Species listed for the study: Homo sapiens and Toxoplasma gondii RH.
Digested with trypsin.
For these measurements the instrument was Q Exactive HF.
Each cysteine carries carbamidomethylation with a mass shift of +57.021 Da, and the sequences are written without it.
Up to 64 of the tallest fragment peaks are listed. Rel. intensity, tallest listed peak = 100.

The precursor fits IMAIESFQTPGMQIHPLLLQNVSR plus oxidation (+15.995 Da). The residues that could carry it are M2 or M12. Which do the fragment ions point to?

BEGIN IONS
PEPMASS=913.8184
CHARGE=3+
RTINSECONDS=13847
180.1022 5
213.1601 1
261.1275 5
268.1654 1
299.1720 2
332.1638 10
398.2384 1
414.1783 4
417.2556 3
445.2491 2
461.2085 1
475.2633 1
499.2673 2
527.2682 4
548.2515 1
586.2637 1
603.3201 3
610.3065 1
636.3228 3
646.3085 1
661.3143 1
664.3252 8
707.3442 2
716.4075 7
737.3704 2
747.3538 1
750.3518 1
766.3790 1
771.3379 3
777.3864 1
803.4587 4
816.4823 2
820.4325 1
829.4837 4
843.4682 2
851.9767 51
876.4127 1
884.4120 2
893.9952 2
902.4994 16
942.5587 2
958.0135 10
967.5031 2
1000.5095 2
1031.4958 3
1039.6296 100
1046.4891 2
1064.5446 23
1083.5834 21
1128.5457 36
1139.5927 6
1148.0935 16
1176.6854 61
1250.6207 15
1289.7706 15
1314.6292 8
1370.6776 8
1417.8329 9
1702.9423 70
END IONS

IM(+15.99)AIESFQTPGMQIHPLLLQNVSR, modified at M2. The observation of y15 2+ at 851.9767, y19 2+ at 1083.5834 and y15 at 1702.9423 is consistent with M2 and inconsistent with M12.

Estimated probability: 99%
Annotated peaks:
| m/z | ion |
|---|---|
| 475.2633 | y4 |
| 603.3201 | y5 +Q |
| 716.4075 | y6 +L |
| 829.4837 | y7 +L |
| 1039.6296 | y9 +PL |
| 1176.6854 | y10 +H |
| 1289.7706 | y11 +I |
| 1417.8329 | y12 +Q |
| 803.4587 | y14 2+ +GM |
| 1702.9423 | y15 +P |
| 851.9767 | y15 2+ |
| 902.4994 | y16 2+ +T |
| 1083.5834 | y19 2+ +SFQ |
| 1148.0935 | y20 2+ +E |
| 261.1275 | b2 +IM(+15.99) |
| 332.1638 | b3 +A |
| 445.2491 | b4 +I |
| 661.3143 | b6 +ES |
| 843.4682 | y15-NH3 2+ |
| 893.9952 | y16-NH3 2+ |
| 958.0135 | y17-NH3 2+ |
| 1139.5927 | y20-NH3 2+ |
| 268.1654 | b3-CH4SO |
| 417.2556 | a4 |
| 414.1783 | int. PGMQ |
| 461.2085 | int. M(+15.99)AIE |
| 527.2682 | int. PGMQI |
| 664.3252 | int. PGMQIH |